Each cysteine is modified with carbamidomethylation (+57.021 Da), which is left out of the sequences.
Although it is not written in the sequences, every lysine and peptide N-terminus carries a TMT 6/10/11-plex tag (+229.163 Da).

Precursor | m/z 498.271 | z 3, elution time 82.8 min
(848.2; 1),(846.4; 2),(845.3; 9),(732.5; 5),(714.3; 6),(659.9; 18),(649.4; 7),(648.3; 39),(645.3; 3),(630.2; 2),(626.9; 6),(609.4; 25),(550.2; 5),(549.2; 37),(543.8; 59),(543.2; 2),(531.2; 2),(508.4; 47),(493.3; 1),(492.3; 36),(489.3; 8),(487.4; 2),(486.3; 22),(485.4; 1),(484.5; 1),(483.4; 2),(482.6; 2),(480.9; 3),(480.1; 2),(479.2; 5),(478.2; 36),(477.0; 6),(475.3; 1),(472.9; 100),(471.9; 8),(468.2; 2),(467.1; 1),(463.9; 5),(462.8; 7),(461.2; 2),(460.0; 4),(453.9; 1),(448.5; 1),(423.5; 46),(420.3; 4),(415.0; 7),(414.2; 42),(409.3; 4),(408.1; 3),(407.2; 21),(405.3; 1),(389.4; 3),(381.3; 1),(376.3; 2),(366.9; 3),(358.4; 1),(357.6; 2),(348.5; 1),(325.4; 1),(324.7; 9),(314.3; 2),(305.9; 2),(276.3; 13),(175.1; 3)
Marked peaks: b8++ = 472.9; b10++ = 543.8; b9++ = 508.4; b7++ = 423.5; b7-H2O++ = 414.2; y6 = 648.3; y5 = 549.2; y4 = 478.2; parent-H2O+++ = 492.3; b11++ = 609.4; y3 = 407.2; b12++ = 659.9; y2 = 276.3; y6++ = 324.7; b7 = 845.3; y9++ = 489.3; y6 isotope = 649.4; b6 = 732.5; y5 isotope = 550.2; y4 isotope = 479.2; b5 = 645.3; y3 isotope = 408.1; y1 = 175.1; b6++ = 366.9; b7 isotope = 846.4
Shortlist: {"AGGTESIVAAMTR": 0.99}
Matched intensity: 82%; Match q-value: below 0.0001; Species: Mus musculus; Measured neutral mass: 1491.791 Da; Order not shown by the fragments: A1-T4

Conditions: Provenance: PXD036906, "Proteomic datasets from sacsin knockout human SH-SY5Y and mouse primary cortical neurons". The sample is from Mus musculus. Protein cleavage by trypsin. Ions fragmented via CID. Fragment m/z values are accurate only to about 0.5.